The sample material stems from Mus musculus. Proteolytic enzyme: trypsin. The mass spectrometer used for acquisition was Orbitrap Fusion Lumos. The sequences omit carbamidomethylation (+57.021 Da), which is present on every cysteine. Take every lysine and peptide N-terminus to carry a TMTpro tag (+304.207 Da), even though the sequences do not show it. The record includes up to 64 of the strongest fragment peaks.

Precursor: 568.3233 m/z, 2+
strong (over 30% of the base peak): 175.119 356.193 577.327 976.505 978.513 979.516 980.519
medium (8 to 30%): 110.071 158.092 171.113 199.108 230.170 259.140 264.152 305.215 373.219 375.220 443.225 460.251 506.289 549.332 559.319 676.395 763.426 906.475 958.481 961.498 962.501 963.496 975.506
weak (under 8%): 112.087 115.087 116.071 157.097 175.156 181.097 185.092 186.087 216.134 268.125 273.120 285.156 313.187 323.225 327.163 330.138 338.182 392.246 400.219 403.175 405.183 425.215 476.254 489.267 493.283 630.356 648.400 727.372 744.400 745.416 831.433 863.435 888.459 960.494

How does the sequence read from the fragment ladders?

Precursor m/z 568.3233 at 2+ works out to 1134.632 Da neutral mass.

For the y series, read from the C-terminus and start from water plus a proton (19.018):
y1 175.119: +156.101 = R
y3 373.219: +198.100 = possibly P + T
y4 460.251: +87.032 = S
y5 559.319: +99.068 = V
y6 630.356: +71.037 = A
y7 744.400: +114.044 = N
Delta (MH+ - last y): 391.24 = S with the terminal +304.21

The b ladder begins at 1.007 (a proton) and is read from the N-terminus:
b1 392.246: +391.239 = S with the terminal +304.21
b2 506.289: +114.043 = N
b3 577.327: +71.038 = A
b4 676.395: +99.068 = V
b5 763.426: +87.031 = S
Going from the last b ion to the whole peptide (MH+ minus water): 354.20 = an unresolved gap

The steps fix SNAVS[198.100]R, where a mass stands for residues that they leave open.

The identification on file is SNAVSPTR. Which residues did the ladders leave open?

Gap 198.100 -> PT (198.100)
Peptide mass: 1134.632 Da (calculated).

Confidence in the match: 99%
Marked peaks: 112.087 immonium R-NH3; 158.092 y1-NH3; 175.119 y1; 259.140 y2-NH3; 285.156 int. NAV; 305.215 tag ion; 356.193 y3-NH3; 373.219 y3; 392.246 b1; 443.225 y4-NH3; 460.251 y4; 489.267 b2-NH3; 506.289 b2; 549.332 a3; 559.319 y5; 577.327 b3; 630.356 y6; 648.400 a4; 676.395 b4; 727.372 y7-NH3; 744.400 y7; 745.416 b5-H2O; 763.426 b5